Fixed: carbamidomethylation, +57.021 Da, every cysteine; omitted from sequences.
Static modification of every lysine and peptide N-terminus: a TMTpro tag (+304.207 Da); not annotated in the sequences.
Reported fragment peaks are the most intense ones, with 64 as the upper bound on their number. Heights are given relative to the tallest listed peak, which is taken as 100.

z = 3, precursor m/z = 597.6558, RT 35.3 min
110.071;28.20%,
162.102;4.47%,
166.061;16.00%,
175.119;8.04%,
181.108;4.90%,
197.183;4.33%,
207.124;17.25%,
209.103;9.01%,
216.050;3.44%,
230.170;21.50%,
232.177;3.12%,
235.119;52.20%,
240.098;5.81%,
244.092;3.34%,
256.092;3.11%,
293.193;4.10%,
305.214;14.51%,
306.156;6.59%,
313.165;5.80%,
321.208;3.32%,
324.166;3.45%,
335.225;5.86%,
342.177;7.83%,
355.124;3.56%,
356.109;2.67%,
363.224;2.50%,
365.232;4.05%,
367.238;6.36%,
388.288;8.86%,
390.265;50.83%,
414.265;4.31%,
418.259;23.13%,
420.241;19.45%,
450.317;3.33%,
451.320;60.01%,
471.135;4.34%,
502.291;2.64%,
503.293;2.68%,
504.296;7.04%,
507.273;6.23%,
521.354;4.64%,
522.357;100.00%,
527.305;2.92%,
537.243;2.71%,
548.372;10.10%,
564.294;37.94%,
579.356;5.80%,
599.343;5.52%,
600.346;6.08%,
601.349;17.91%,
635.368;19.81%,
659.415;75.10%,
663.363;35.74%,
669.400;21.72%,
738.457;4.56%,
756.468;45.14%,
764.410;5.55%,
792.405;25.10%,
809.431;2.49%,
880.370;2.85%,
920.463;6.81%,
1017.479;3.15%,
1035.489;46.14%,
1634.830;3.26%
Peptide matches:
1. DSGVEQDPHAK (confident, 99%)
Molecular formula: C64[13C]14H125N17[15N]4O26
Theoretical neutral mass: 1789.9456 Da
Precursor mass error: -0.0 ppm
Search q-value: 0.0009
Source protein: Thioredoxin domain-containing protein 5 (Txndc5, Q91W90)
Location: 39-49
Species: Mus musculus
Termini: one end was not made by the enzyme
Order taken from the database: none
Peak assignments: 110.071 is imm H | 181.108 is internal HA-CO | 207.124 is internal PH-CO | 209.103 is internal HA | 235.119 is internal PH | 244.092 is internal QD | 305.214 is tag ion | 306.156 is internal PHA | 420.241 is b1 | 451.320 is y1 | 507.273 is b2 | 522.357 is y2 | 564.294 is b3 | 635.368 is a4 | 659.415 is y3 | 663.363 is b4 | 738.457 is y4-H2O | 756.468 is y4 | 764.410 is a5 | 792.405 is b5 | 920.463 is b6 | 1017.479 is b7-H2O | 1035.489 is b7

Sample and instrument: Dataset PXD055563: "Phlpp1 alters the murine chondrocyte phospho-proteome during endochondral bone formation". This sample is of Mus musculus origin. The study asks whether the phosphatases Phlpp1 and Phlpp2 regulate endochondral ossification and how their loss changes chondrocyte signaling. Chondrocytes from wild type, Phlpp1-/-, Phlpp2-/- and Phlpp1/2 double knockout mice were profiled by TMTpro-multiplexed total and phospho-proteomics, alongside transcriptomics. Digestion was done with trypsin. The peptides were measured on Orbitrap Fusion Lumos.